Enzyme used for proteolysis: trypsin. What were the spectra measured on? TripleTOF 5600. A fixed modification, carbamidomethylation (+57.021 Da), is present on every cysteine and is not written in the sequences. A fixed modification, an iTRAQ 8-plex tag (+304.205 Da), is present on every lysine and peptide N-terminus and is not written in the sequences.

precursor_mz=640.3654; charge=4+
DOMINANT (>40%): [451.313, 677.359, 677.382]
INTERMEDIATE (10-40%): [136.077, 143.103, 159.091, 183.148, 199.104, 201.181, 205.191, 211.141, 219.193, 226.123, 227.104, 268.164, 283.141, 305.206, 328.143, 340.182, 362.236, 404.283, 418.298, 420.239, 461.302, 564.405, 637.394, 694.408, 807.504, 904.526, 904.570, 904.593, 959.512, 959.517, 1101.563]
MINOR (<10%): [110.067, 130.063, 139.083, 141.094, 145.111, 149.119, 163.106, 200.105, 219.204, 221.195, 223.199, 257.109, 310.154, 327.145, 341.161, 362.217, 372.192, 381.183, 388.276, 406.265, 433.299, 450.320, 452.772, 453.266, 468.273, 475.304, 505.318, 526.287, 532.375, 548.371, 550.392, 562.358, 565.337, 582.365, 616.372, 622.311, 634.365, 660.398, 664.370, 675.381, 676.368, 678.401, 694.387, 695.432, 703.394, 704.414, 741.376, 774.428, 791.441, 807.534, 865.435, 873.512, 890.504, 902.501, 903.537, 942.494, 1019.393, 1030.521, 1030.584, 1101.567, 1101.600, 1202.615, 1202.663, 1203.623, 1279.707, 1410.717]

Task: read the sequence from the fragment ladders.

Taking the precursor at m/z 640.3654 with its charge of 4+, we get a neutral mass of 2557.432 Da.

Stepping through the y ions from the C-terminus, beginning from water plus a proton (19.018):
y1 451.313: +432.295 = K(+304.21)
y2 637.394: +186.081 = W
y3 694.408: +57.014 = G
y4 807.504: +113.096 = L/I
y5 904.570: +97.066 = P
From the end of the y ladder to the whole peptide (MH+): 1653.87 = unidentified residues

b series, reading in from the N-terminus, initial value a proton (1.007):
b1 362.236: +361.229 = G with the terminal +304.21
b2 461.302: +99.066 = V
b3 562.358: +101.056 = T
b4 677.382: +115.024 = D
b5 774.428: +97.046 = P
b6 902.501: +128.073 = Q
b7 959.512: +57.011 = G
b9 1101.600: +142.088 = a mass that would fit A + A

Between the cleavages of b 1101.600 and y 904.570, by the precursor mass: 553.28 = unidentified residues

Putting the steps together: GVTDPQG[gap 142.088][gap 553.28]PLGWK. This is not a full sequence. Any L could be I.

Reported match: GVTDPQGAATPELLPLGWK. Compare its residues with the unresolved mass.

Gap 142.088 -> AA (142.074)
Gap 553.28 -> TPELL (553.311)
The whole peptide comes to 2557.437 Da, against 2557.432 measured.

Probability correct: 99%
Ion assignments: 451.313 [y1]; 637.394 [y2]; 694.408 [y3]; 807.504 [y4]; 904.570 [y5]; 362.236 [b1]; 461.302 [b2]; 562.358 [b3]; 677.382 [b4]; 774.428 [b5]; 902.501 [b6]; 959.512 [b7]; 1101.600 [b9]; 1202.615 [b10]; 942.494 [b7-NH3]; 1410.717 [b12-H2O]; 433.299 [a2]; 200.105 [int(GAA)]; 268.164 [int(PLG)]; 283.141 [int(PQG)]; 159.091 [imm. W]; 1203.623 [b10 isotope]